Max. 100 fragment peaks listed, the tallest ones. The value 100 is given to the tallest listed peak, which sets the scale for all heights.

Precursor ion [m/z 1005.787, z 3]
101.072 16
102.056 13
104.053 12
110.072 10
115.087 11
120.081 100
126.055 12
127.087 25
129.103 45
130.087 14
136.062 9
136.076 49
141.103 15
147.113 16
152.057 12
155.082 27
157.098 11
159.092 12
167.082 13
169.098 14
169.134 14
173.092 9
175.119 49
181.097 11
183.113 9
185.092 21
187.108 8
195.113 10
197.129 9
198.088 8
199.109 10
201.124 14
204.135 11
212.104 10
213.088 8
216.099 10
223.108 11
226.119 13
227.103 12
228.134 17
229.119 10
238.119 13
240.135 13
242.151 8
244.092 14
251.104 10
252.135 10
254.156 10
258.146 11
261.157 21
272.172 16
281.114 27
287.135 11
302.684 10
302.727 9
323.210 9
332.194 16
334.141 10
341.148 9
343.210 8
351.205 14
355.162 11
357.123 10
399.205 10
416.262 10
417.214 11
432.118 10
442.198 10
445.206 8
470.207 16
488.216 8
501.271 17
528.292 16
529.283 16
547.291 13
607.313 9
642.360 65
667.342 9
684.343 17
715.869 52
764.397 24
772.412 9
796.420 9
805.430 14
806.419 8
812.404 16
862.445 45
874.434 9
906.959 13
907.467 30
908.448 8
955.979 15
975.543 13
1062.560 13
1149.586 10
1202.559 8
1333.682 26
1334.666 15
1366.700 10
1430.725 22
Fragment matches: 175.119 [y1 +R]; 416.262 [y3 +QI]; 642.360 [y5 +PE]; 805.430 [y6 +Y]; 862.445 [y7 +G]; 975.543 [y8 +L]; 1062.560 [y9 +S]; 1149.586 [y10 +S]; 1333.682 [y12 +PS]; 667.342 [y12(2+)]; 1430.725 [y13 +P]; 715.869 [y13(2+)]; 764.397 [y14(2+) +P]; 251.104 [b2 +SY]; 432.118 [b3 +T[Phospho]]; 334.141 [b3-98]; 488.216 [b5-98]; 684.343 [b7-98]; 812.404 [b9-98]; 1202.559 [b13-98]; 223.108 [a2]; 228.134 [int(VGA)]; 240.135 [int(SLG-18)]; 252.135 [int(PGP)]; 258.146 [int(SLG)]; 351.205 [int(PGPV)]; 355.162 [int(PEQ)]; 101.072 [imm(Q)]; 102.056 [imm(E)]; 104.053 [imm(M)]; 120.081 [imm(F)]; 136.076 [imm(Y)]
Assignment: SYT[Phospho]PGPVGAGFEGMGPPPSSSLGYPEQIR (confidence 90%); S[Phospho]YTPGPVGAGFEGMGPPPSSSLGYPEQIR (confidence 10%)
The site of the modification is ambiguous.
Modifications: phosphorylation on T3 | Molecular formula: C131H196N33O45PS | Share of listed intensity explained: 44% | From protein: SANT domain-containing protein (NCU10346, V5IN25) | Protein's organism: Neurospora crassa | Measured neutral mass: 3014.339 Da | Order not shown by the fragments: S1-Y2, P4-G15, P18-S19, P25-E26, Q27-I28

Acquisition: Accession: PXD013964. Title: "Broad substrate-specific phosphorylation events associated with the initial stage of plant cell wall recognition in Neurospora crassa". The specimen is from Neurospora crassa. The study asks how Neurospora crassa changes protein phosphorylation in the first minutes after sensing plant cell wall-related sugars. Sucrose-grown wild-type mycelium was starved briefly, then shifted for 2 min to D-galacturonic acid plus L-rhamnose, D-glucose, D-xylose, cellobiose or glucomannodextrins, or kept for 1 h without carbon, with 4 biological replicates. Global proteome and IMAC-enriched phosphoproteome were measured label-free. Sample details: strain: FGSC 2489; genotype: wild type; medium: Vogel's salts, pre-grown on 2% sucrose; treatment: glucomannodextrins; dose: 2 mM; time: 2 minute; extract: IMAC phosphopeptide enrichment. enzyme=trypsin. Tandem mass spectra were obtained on Q Exactive.